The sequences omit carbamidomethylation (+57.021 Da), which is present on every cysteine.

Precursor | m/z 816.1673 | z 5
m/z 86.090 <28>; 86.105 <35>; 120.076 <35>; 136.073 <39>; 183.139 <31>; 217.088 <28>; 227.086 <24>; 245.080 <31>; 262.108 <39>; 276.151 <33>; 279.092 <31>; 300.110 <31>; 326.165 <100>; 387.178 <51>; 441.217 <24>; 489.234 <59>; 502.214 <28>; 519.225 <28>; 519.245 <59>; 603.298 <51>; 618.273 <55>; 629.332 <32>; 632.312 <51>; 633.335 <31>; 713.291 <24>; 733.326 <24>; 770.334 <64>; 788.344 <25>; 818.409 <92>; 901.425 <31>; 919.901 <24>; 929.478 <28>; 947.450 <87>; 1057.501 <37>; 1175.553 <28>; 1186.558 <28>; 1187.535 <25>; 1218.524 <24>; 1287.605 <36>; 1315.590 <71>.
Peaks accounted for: y2 at 276.15; PIDY internal at 489.23; y4-17 at 502.21; y4 at 519.25; PIDYE internal at 618.27; y5 at 632.31; b6-17 at 733.33; y6 at 818.41; y7 at 947.45; y9 at 1175.55
Call: FNPIDYESTIPSDFRPIDEEEYEDDLEWLNEEK
Match confidence: about even
Observed mass: 4075.800 Da

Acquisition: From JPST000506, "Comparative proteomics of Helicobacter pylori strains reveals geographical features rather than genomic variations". Conditions of this sample: organism: Helicobacter pylori. The peptides come from proteins digested with trypsin.